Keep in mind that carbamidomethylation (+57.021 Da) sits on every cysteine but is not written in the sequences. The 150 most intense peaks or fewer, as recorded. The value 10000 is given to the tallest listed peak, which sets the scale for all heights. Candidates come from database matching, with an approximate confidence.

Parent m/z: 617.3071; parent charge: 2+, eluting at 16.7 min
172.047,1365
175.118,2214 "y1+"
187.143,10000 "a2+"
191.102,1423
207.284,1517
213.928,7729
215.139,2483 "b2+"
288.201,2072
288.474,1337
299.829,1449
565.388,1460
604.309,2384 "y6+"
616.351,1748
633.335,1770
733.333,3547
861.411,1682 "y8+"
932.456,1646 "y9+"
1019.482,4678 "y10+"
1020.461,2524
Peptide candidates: {"TLSAQEADTAAR": "90%"}
Modified residues: none | Chemical formula: C49H84N16O21 | Mass error: -0.0 ppm | Matched intensity: 47% | Cleavages seen: 5 of 11 | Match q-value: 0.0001 | Source protein: Probable enoyl-CoA hydratase EchA17 (echA17, P9WNN3) | Position in protein: 82-93 | Measured neutral mass: 1232.600 Da

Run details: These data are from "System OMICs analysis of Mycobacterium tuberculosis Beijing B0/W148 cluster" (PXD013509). Sample species: Mycobacterium tuberculosis. Cells grown statically in Middlebrook 7H9 with OADC, bead-beating lysis, SDS/DTT, 1D SDS-PAGE, in-gel trypsin digestion (fractionated or total load), C18 cleanup; nano-LC C18 with Q Exactive HF, data-dependent top-25 HCD. Experimental condition: material: cells; medium: Middlebrook 7H9 with OADC; extract: whole-cell lysate, in-gel trypsin digest. Proteins were proteolysed with trypsin.